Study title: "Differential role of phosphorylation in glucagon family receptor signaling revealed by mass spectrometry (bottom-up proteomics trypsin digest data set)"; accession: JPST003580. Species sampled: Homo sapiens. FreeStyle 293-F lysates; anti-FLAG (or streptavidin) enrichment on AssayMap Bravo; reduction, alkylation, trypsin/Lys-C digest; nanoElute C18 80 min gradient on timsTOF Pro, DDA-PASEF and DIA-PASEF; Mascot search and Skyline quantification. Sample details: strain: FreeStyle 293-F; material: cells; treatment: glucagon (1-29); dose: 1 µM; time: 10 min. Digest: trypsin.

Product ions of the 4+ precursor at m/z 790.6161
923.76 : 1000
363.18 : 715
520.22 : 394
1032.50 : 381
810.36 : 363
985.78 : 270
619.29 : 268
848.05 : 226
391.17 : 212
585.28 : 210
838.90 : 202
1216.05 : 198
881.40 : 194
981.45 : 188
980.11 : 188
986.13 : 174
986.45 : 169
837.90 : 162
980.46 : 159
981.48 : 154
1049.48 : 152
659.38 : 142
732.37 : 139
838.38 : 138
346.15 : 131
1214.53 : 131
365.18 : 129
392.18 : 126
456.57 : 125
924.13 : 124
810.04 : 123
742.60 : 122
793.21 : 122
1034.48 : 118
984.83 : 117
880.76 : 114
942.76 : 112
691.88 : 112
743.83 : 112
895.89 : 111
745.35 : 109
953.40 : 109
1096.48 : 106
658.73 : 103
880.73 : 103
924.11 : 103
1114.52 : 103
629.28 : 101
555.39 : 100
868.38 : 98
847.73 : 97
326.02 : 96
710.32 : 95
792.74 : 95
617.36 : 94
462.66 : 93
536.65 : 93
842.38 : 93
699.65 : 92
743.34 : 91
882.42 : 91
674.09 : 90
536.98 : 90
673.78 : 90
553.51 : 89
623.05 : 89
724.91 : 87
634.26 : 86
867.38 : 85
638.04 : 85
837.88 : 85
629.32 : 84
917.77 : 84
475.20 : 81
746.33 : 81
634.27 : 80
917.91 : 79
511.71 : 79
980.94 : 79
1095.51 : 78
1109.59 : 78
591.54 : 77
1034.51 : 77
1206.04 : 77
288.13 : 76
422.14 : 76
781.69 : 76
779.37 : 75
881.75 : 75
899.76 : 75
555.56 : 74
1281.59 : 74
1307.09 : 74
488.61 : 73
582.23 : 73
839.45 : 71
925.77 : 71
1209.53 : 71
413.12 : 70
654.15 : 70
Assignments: 363.18 a2 | 391.17 b2 | 520.22 b3 | 585.28 y10++ | 619.29 b4 | 629.28 b10++ | 699.65 y19+++ | 710.32 y12++ | 732.37 b5 | 743.34 b12++ | 810.04 y22+++ | 837.90 y15++ | 842.38 b14++ | 847.73 y23+++ | 880.73 y24+++ | 923.76 y25+++ | 980.46 y18++ | 985.78 y26+++ | 1032.50 y9 | 1206.04 y22-NH3++ | 1214.53 y22++
Sequence: [Carbamidomethyl]-FWEVISDEHGIDPTGSYHGDSDLQLER
ID confidence: more likely than not, 80%
Precursor neutral mass: 3158.435 Da